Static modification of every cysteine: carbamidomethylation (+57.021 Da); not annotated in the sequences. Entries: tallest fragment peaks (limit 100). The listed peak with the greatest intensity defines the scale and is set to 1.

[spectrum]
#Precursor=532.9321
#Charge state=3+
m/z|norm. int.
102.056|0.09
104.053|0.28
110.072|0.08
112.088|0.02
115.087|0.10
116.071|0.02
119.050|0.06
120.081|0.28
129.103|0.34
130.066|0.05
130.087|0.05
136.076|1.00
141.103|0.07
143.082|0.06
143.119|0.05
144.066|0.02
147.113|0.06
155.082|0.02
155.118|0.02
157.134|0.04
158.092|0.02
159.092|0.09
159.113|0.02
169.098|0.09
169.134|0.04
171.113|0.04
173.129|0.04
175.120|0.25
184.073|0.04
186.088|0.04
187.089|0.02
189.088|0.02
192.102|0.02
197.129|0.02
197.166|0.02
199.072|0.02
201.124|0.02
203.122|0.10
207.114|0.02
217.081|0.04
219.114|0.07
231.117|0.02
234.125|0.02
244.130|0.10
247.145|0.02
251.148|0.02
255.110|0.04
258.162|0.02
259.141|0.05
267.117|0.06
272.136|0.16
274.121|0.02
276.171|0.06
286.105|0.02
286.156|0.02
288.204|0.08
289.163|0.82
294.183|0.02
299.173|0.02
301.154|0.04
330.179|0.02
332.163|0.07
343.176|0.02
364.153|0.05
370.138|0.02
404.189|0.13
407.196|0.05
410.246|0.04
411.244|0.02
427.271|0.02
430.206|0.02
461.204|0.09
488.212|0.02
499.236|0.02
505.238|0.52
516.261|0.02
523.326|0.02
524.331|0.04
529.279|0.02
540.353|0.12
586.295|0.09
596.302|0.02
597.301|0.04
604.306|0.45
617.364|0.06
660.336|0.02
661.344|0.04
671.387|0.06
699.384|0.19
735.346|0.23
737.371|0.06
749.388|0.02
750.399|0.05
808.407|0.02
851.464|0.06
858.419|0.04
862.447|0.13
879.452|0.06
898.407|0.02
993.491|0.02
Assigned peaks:
m/z 175.120: y1 +R
m/z 289.163: y2 +N
m/z 404.189: y3 +D
m/z 505.238: y4 +T
m/z 604.306: y5 +V
m/z 735.346: y6 +M
m/z 898.407: y7 +Y
m/z 244.130: b2 +KD
m/z 430.206: b3 +W
m/z 529.279: b4 +V
m/z 586.295: b5 +G
m/z 699.384: b6 +L
m/z 862.447: b7 +Y
m/z 993.491: b8 +M
m/z 597.301: b10++ +VT
m/z 158.092: y1-NH3
m/z 272.136: y2-NH3
m/z 488.212: y4-NH3
m/z 671.387: a6
m/z 143.119: int(GL-CO)
m/z 171.113: int(GL)
m/z 173.129: int(VT-CO)
m/z 189.088: int(TD-CO)
m/z 199.072: int(TD-H2O)
m/z 201.124: int(VT)
m/z 203.122: int(MV-CO)
m/z 217.081: int(TD)
m/z 231.117: int(MV)
m/z 258.162: int(WV-CO)
m/z 286.156: int(WV)
m/z 332.163: int(MVT)
m/z 343.176: int(WVG)
m/z 104.053: imm M
m/z 112.088: imm R-NH3
m/z 136.076: imm Y
m/z 159.092: imm W
Best candidate: KDWVGLYMVTDNR
Est. probability: 0.99
Chemical formula: C71H109N19O21S; Intensity explained: 62%; From protein: Phosphatidylethanolamine N-methyltransferase (chol-1, Q7SAJ6); Position in protein: 746-758; Stretches of unproven order: K1-D2

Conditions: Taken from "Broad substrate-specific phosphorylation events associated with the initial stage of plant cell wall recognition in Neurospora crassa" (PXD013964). Sample from Neurospora crassa. Conditions of this sample: strain: FGSC 2489; genotype: wild type; medium: Vogel's salts, pre-grown on 2% sucrose; treatment: cellobiose; dose: 0.5%; time: 2 minute. Protein cleavage by trypsin. These spectra were measured on Q Exactive.